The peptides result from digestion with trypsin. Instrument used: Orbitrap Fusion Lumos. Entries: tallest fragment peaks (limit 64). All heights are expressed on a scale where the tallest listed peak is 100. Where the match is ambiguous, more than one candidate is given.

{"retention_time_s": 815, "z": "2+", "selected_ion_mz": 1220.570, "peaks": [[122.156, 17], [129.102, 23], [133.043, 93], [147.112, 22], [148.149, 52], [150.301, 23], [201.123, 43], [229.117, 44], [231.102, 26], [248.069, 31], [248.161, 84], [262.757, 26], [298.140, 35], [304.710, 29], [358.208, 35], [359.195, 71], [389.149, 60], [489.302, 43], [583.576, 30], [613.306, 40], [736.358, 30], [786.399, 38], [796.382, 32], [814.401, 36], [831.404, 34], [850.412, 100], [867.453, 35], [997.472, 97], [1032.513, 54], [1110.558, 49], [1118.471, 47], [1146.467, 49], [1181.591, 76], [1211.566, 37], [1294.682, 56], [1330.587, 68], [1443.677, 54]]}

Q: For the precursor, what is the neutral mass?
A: By the relation M = (m/z − 1.00728) × 2, M is 2439.125 Da.

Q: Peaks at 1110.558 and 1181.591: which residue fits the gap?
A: Gap 71.033: alanine (A), residue mass 71.037.

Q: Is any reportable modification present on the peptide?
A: Reportable modification: yes; carbamidomethylation on C3 and carbamidomethylation on C18.

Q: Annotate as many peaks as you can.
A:
y1	147.112
y2	248.161
y4	489.302
y6	736.358
y7	850.412
y8	997.472
y9	1110.558
y10	1181.591
y11	1294.682
b2	229.117
b3	389.149
b11	1146.467
b13	1330.587
b14	1443.677
y1-H2O	129.102
y3-H2O	358.208
y3-NH3	359.195
a2	201.123
a11	1118.471
parent-H2O 2+	1211.566
internal C(cam)S	248.069
immonium C(cam)	133.043

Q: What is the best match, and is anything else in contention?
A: DLC(cam)STNGGFGHLAIFNSC(cam)LQTK (firm)

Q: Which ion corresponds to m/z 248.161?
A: mz=248.161; ion=y2; description=the last 2 residues (TK), charge 1+